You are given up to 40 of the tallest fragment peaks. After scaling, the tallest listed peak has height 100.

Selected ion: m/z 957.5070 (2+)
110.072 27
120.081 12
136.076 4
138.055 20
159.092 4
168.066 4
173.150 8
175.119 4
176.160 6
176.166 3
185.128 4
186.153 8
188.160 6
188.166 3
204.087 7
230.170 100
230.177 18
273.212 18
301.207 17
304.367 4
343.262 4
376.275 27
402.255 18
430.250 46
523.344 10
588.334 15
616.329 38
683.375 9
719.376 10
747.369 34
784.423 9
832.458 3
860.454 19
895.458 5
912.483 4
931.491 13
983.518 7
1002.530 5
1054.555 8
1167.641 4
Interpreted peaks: {"120.081": "F immonium", "159.092": "W immonium", "185.128": "internal-IA", "230.170": "cleaved tag", "273.212": "a1", "301.207": "b1", "376.275": "y1", "402.255": "a2", "430.250": "b2", "523.344": "y2", "588.334": "a3", "616.329": "b3", "683.375": "y3", "719.376": "a4", "747.369": "b4", "784.423": "y4", "832.458": "a5", "860.454": "b5", "895.458": "y5-NH3", "912.483": "y5", "931.491": "b6", "983.518": "y6", "1002.530": "b7", "1054.555": "y7", "1167.641": "y8"}
Possible peptides: {"(tmt)-AEWMIAAQTC(cam)FK(tmt)": 0.99}
PTMs: a TMT 6/10/11-plex tag on the N-terminus, carbamidomethylation on C10 and a TMT 6/10/11-plex tag on K12; Elemental formula: C81[13C]8H138N18[15N]2O22S2; Calculated mass: 1912.9945 Da; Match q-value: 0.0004; Protein's organism: Homo sapiens; Residues the ladder does not order: none

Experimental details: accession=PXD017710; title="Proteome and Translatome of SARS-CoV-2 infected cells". Organism(s): Homo sapiens. The sample: run type: fraction series; material: cells; fraction: 7. Proteins were digested with trypsin. MS instrument: Q Exactive HF | fragmentation: HCD.